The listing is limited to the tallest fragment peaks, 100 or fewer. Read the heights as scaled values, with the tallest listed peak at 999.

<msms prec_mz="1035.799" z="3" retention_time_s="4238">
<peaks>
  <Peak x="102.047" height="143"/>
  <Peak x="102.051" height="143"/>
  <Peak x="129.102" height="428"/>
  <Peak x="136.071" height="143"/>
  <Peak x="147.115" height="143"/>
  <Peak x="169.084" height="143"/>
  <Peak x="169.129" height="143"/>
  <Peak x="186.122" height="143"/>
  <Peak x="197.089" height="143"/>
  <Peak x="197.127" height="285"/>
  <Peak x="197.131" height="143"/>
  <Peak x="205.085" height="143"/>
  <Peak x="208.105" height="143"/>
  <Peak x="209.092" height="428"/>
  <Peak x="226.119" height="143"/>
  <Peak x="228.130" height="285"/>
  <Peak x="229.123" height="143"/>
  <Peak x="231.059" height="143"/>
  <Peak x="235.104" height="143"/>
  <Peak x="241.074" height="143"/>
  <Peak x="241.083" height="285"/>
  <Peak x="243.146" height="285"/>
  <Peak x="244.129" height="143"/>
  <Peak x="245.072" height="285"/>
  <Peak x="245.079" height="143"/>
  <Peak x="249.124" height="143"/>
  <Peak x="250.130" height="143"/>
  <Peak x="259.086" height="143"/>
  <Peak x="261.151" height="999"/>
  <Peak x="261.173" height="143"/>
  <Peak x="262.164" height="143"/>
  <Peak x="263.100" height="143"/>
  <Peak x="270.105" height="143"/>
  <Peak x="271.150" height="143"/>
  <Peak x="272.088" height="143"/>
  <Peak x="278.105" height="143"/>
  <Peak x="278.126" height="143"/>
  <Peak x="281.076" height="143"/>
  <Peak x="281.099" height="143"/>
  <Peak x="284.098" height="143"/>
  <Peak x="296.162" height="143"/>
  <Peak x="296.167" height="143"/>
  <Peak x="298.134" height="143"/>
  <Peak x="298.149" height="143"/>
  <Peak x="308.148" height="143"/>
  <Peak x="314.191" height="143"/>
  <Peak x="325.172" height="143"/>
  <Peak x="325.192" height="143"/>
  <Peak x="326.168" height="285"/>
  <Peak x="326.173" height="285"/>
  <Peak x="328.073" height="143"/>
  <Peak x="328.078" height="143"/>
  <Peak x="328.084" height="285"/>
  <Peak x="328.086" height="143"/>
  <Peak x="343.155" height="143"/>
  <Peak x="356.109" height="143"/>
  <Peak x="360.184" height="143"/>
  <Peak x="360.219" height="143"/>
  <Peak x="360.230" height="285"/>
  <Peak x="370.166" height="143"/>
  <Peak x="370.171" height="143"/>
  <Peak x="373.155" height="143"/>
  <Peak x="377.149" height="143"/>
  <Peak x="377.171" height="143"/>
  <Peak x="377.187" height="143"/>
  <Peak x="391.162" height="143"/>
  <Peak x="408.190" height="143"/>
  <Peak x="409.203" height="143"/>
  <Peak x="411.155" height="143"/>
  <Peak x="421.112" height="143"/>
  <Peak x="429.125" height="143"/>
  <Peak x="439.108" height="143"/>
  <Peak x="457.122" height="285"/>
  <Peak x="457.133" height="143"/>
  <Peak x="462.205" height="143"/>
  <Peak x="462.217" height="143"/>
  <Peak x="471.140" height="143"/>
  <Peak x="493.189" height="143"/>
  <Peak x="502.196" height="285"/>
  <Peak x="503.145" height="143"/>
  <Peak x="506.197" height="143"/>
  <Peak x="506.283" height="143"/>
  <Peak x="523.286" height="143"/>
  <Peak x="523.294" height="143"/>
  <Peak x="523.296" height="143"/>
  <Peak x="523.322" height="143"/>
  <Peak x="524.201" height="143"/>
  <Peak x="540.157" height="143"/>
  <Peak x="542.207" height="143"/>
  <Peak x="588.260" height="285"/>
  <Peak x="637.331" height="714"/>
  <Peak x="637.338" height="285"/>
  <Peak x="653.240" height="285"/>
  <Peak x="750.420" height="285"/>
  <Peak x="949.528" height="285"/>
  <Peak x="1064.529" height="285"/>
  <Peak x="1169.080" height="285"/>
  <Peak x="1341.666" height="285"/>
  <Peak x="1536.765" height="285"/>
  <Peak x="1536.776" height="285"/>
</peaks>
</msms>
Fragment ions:
y1-H2O	129.10
y1	147.12
y2-H2O	243.15
y2-NH3	244.13
y2	261.15
b3-H3PO4	298.13
y3	360.22
y4	523.29
b5-H3PO4	542.21
y5	637.33
y6	750.42
y8	949.53
y9	1064.53
y13	1536.77
Match: IS[Phospho]DDEEEDDQGKQPVEFDQAINYVNK
Reliability: 90%
Modifications: phosphorylation on S2
Elemental formula: C128H194N33O55P
Theoretical neutral mass: 3104.3136 Da
Intensity explained: 23%
Bonds covered: 9 of 25
Measured neutral mass: 3104.375 Da
Order not fixed by the main ion series: I1-Q13, P14-F17, Q19-A20

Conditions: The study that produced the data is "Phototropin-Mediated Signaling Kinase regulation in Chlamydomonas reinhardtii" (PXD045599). Derived from Chlamydomonas reinhardtii. Digestion: trypsin. Data acquired on TripleTOF 5600.